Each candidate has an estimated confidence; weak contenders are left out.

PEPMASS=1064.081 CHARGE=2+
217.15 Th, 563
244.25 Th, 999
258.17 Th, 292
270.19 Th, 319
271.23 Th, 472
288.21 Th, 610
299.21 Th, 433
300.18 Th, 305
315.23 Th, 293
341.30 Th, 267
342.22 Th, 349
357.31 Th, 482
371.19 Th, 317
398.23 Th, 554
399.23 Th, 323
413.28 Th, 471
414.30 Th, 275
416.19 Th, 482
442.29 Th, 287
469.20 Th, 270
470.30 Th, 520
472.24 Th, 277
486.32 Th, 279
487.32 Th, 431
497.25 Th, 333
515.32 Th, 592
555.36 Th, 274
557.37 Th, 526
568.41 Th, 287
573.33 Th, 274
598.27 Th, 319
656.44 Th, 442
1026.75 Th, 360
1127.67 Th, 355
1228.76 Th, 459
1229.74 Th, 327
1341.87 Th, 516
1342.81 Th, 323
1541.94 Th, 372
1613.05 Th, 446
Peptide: TDAAGVASLLTTAEAVVAELPK [near certain]
Monoisotopic mass: 2126.1471 Da; Explained intensity: 68%; Protein's organism: Apis mellifera; Neutral mass: 2126.147 Da; Residues whose order the peaks leave open: T1-D2, A4-G5, S8-L9, A13-V16, P21-K22
Annotated peaks: 217.15 is b2+, 244.25 is y2+, 270.19 is b3-H2O+, 288.21 is b3+, 341.30 is b4-H2O+, 357.31 is y3+, 398.23 is b5-H2O+, 416.19 is b5+, 469.20 is y4-NH3+, 486.32 is y4+, 487.32 is a6+, 497.25 is b6-H2O+, 515.32 is b6+, 555.36 is y11-H2O++, 557.37 is y5+, 568.41 is b7-H2O+, 656.44 is y6+, 1026.75 is y10+, 1127.67 is y11+, 1228.76 is y12+, 1229.74 is y12+ iso1, 1341.87 is y13+, 1342.81 is y13+ iso1, 1541.94 is y15+, 1613.05 is y16+

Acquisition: The sample was sourced from Apis mellifera. Sample details: material: hemocytes; extract: cell-surface tryptic shaving peptides. Cleaved with trypsin. Setup: Orbitrap Exploris 240, HCD. Fragments were measured at unit resolution, so match them within 0.5 m/z.